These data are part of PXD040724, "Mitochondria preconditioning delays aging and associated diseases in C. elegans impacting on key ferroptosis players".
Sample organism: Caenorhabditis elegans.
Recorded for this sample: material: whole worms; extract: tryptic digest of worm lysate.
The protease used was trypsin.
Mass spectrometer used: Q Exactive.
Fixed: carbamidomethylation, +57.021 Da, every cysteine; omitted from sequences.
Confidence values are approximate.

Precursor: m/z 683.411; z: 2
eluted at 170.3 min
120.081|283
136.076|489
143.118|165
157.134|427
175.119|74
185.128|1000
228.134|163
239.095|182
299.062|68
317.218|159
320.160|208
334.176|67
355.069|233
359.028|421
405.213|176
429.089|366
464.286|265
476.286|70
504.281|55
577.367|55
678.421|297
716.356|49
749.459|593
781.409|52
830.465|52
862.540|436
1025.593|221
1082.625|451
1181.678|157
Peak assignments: y3 (317.22), y4 (464.29), y5 (577.37), y6 (678.42), y7 (749.46), y8 (862.54), y9 (1025.59), y10 (1082.63), y11 (1181.68), b2 (185.13), b5 (504.28), a2 (157.13), a5 (476.29), internal AVG (228.13), internal VGY (320.16), internal GYI (334.18), internal GYIA (405.21), imm(F) (120.08), imm(Y) (136.08)
ID: LAVGYIATIFGLK
Estimated confidence: confident
PTMs: none; Calculated monoisotopic mass: 1364.8068 Da; Intensity explained: 77%; Bonds covered: 9 of 12; Measured neutral mass: 1364.807 Da; Residues the ladder does not order: L1-A2, G11-K13